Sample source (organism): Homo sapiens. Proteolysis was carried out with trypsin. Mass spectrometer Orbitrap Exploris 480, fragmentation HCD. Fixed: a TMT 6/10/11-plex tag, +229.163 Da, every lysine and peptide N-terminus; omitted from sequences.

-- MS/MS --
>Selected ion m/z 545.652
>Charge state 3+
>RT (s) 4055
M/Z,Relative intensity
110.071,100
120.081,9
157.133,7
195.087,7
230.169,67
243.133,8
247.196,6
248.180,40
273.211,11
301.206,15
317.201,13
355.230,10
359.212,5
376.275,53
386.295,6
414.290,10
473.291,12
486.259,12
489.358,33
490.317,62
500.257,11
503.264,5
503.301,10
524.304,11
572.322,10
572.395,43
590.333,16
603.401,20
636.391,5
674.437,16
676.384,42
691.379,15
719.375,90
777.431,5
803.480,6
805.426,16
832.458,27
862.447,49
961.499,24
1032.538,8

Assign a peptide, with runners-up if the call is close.
ATTSELEAINK (confident, 99%)

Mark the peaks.
y1 376.28, y2 490.32, y3 603.40, y4 674.44, y5 803.48, b1 301.21, b3 503.30, b4 590.33, b5 719.38, b6 832.46, b7 961.50, b8 1032.54, y2-NH3 473.29, b4-H2O 572.32, a1 273.21, a5 691.38, internal EL 243.13, intact tag 230.17

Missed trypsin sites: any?
The peptide contains none.

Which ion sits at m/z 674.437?
The peak at m/z 674.437 is assigned to y4, which represents the last 4 residues (AINK), charge 1+.